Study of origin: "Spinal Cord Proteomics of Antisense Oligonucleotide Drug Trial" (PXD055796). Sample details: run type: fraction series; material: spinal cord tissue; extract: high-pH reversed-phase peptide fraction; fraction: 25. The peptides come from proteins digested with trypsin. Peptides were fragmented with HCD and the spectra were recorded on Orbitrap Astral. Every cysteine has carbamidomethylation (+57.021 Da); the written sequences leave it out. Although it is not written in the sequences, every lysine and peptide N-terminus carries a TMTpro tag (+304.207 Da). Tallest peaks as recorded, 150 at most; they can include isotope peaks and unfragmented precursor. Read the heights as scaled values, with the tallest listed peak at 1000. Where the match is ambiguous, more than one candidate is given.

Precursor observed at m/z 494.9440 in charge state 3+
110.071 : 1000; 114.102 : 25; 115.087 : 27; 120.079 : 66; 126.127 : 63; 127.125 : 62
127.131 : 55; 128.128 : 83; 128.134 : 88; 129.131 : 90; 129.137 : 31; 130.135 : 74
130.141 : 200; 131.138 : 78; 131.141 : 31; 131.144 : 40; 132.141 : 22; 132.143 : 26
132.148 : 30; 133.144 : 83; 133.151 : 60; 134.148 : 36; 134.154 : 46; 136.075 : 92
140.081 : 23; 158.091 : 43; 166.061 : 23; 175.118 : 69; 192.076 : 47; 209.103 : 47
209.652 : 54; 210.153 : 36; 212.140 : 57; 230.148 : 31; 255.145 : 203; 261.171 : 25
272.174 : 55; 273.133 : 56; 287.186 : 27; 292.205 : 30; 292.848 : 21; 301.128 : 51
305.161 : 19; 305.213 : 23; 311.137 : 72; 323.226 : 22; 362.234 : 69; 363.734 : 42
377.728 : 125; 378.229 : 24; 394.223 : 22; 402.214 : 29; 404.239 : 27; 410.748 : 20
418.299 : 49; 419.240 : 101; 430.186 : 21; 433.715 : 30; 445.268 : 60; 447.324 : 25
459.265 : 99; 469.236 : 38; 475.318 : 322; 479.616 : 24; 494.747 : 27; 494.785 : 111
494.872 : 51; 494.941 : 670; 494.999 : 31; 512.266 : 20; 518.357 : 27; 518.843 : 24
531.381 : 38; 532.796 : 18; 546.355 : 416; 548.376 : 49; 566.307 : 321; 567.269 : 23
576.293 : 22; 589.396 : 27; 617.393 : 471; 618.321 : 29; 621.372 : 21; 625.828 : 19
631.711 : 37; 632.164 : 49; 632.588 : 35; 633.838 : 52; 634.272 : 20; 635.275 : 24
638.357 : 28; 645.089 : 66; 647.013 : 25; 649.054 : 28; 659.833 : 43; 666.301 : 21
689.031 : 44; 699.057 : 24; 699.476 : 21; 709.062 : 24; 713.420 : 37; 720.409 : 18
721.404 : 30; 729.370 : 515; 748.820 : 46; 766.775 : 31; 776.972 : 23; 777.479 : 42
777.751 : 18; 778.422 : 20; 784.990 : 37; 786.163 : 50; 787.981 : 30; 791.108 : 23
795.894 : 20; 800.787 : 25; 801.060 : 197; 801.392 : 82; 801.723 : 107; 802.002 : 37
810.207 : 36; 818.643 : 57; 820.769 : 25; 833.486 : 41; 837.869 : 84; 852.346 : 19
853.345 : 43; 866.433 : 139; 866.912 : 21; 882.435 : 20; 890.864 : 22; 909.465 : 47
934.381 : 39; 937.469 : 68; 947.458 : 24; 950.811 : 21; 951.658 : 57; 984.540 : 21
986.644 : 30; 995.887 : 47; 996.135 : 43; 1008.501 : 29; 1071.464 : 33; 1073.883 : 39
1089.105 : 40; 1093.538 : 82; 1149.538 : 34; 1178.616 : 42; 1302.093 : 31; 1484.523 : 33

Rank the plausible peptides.
GLAAHYFFPR
ID confidence: near certain

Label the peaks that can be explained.
175.118  y1 +R
272.174  y2 +P
419.240  y3 +F
566.307  y4 +F
729.370  y5 +Y
866.433  y6 +H
433.715  y6++
937.469  y7 +A
469.236  y7++
1008.501  y8 +A
362.234  b1 +G
475.318  b2 +L
546.355  b3 +A
617.393  b4 +A
377.728  b5++ +H
459.265  b6++ +Y
532.796  b7++ +F
158.091  y1-NH3
255.145  y2-NH3
402.214  y3-NH3
447.324  a2
518.357  a3
589.396  a4
494.941  parent+++
209.103  internal-AH
273.133  internal-HY-CO
301.128  internal-HY
311.137  internal-YF
110.071  imm H
120.079  imm F
136.075  imm Y
305.213  intact tag
126.127  reporter
127.125  reporter
127.131  reporter
128.128  reporter
128.134  reporter
129.131  reporter
129.137  reporter
130.135  reporter
130.141  reporter
131.138  reporter
131.141  reporter
131.144  reporter
132.141  reporter
132.143  reporter
132.148  reporter
133.144  reporter
133.151  reporter
134.148  reporter
134.154  reporter
378.229  b5++ M+1

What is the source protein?
AP-3 complex subunit beta-1 (AP3B1, O00203), residues 881 to 890.

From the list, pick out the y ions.
y1, y2, y3, y4, y5, y6, y7 and y8.